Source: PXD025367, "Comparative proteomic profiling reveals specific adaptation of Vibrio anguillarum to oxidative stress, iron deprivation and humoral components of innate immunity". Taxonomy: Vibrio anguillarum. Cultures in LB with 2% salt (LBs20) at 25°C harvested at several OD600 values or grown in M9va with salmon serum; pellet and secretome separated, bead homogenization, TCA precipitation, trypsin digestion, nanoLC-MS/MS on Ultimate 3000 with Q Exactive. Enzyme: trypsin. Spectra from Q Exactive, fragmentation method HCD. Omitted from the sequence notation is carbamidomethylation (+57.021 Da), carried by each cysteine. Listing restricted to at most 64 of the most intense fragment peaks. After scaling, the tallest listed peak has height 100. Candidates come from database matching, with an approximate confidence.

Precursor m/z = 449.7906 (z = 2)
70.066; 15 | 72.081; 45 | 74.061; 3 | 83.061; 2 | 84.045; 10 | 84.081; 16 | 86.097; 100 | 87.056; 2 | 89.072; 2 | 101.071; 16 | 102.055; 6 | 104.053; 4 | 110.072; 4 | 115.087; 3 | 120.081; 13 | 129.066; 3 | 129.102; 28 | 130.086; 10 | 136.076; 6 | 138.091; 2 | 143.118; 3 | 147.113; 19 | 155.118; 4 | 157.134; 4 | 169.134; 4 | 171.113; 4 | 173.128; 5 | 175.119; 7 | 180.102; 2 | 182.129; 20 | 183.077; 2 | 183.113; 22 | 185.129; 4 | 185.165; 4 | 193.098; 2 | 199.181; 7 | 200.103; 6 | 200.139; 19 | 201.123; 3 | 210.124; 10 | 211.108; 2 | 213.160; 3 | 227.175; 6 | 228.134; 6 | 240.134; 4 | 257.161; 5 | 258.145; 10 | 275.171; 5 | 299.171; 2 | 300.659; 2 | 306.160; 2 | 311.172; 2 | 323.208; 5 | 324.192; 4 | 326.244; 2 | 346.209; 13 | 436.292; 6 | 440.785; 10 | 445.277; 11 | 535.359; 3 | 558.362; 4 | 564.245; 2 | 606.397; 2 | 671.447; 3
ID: QVLLVAQK
Probability: 99%
Not ruled out: none found
Modifications: none
Precursor mass error: +2.1 ppm
Bond coverage: 6 of 7
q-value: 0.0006
From protein: Lon protease (lon, A0ABR9Z3B9)
Location: 49-56
Measured neutral mass: 897.567 Da
Ion assignments: 72.08 [imm V]; 84.05 [imm Q-NH3]; 84.08 [imm K-NH3]; 86.10 [imm L/I]; 101.07 [a1]; 129.10 [y1-H2O]; 130.09 [y1-NH3]; 143.12 [internal VA-CO]; 147.11 [y1]; 171.11 [internal VA]; 185.17 [internal VL-CO]; 199.18 [internal LL-CO]; 200.10 [internal AQ]; 200.14 [a2]; 210.12 [b2-H2O]; 211.11 [b2-NH3]; 213.16 [internal VL]; 227.18 [internal LL]; 228.13 [b2]; 257.16 [y2-H2O]; 258.15 [y2-NH3]; 275.17 [y2]; 299.17 [internal VAQ]; 323.21 [b3-H2O]; 324.19 [b3-NH3]; 326.24 [internal VLL]; 346.21 [y3]; 436.29 [b4-H2O]; 440.79 [p-H2O++]; 445.28 [y4]; 535.36 [b5-H2O]; 558.36 [y5]; 606.40 [b6-H2O]; 671.45 [y6]